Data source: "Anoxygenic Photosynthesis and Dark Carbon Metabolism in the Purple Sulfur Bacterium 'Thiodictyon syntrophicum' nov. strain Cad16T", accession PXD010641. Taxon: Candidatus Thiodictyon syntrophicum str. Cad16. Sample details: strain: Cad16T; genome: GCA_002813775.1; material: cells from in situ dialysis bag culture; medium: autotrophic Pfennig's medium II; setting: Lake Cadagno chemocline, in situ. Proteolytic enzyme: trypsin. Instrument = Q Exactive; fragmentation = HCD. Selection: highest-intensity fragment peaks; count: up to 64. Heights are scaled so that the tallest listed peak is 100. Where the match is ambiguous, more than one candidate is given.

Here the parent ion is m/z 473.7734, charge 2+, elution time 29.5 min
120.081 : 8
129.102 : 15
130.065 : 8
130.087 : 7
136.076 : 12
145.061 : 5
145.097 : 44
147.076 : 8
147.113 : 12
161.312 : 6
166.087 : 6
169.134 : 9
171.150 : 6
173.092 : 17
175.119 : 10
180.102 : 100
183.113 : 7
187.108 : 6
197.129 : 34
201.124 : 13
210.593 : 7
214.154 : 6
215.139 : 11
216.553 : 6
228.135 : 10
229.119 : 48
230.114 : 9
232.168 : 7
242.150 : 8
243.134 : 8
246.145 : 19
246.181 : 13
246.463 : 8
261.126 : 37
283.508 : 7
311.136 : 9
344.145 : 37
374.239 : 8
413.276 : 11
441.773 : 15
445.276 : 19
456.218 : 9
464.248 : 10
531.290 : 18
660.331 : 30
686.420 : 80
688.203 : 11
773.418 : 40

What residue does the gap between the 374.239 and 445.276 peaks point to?
Gap 71.037: alanine (A), residue mass 71.037.

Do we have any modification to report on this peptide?
Yes; oxidation on M2.

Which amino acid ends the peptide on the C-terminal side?
Residue: lysine (K).

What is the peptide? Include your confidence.
LM[+15.9949]LQAQVK - almost certain, 99%

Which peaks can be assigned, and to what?
- y1-H2O, 129.102
- y1-NH3, 130.087
- y1, 147.113
- b2-CH4SO, 197.129
- y2, 246.181
- b2, 261.126
- y3, 374.239
- precursor-CH4SO 2+, 441.773
- y4, 445.276
- y6, 686.420

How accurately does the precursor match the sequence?
The theoretical m/z is 473.7731, which gives an error of +0.5 ppm.

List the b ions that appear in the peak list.
b2.

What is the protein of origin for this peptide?
Pilus assembly protein PilO (THSYN_10330, A0A2K8U6U3), residues 183 to 190.